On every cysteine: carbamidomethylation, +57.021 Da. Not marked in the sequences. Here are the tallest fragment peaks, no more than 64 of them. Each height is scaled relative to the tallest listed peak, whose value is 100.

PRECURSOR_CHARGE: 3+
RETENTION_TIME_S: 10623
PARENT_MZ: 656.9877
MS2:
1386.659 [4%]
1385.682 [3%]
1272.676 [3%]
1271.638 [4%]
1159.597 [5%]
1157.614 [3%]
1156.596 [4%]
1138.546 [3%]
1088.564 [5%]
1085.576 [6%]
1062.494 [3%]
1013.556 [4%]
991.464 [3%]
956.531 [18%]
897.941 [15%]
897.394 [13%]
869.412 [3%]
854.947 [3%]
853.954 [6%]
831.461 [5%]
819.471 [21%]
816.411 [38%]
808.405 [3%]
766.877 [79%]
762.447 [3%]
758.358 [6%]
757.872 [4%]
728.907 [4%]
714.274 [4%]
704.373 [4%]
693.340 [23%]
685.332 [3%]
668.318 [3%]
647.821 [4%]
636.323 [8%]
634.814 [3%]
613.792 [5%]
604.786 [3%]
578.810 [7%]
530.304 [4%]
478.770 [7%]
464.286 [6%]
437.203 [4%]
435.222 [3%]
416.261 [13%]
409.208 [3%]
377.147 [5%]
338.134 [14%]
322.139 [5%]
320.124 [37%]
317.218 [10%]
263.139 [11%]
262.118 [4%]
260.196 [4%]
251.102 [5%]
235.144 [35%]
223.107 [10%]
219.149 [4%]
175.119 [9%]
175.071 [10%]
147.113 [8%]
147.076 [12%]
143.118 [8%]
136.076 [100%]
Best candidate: SSYVFNDAEHGANLFGLK [very high]
Molecular formula: C89H129N23O28; Monoisotopic mass: 1967.9377 Da; Intensity explained: 78%; Backbone bonds with an ion: 14 of 17; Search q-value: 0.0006
Peak labels:
136.076	Imm-Y
147.076	a_2
147.113	y_1
175.071	b_2
223.107	internal-SY-CO
235.144	internal-YV-CO
251.102	internal-SY
260.196	y_2
262.118	internal-FN
263.139	internal-YV
317.218	y_3
320.124	b_3-H2O
338.134	b_3
377.147	internal-FND
409.208	a_4
437.203	b_4
464.286	y_4
478.770	y_9(2+)
578.810	y_11(2+)
636.323	y_12(2+)
693.340	y_13(2+)
757.872	y_14-H2O(2+)
758.358	y_14-NH3(2+)
762.447	y_7
766.877	y_14(2+)
816.411	y_15(2+)
819.471	y_8
897.941	y_16(2+)
956.531	y_9
1085.576	y_10
1271.638	y_12
1385.682	y_13

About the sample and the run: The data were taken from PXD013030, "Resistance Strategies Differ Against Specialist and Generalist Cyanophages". Sample details: organism: Synechococcus; treatment: uninfected. Cleavage enzyme: trypsin. Spectra from Q Exactive, fragmentation method HCD.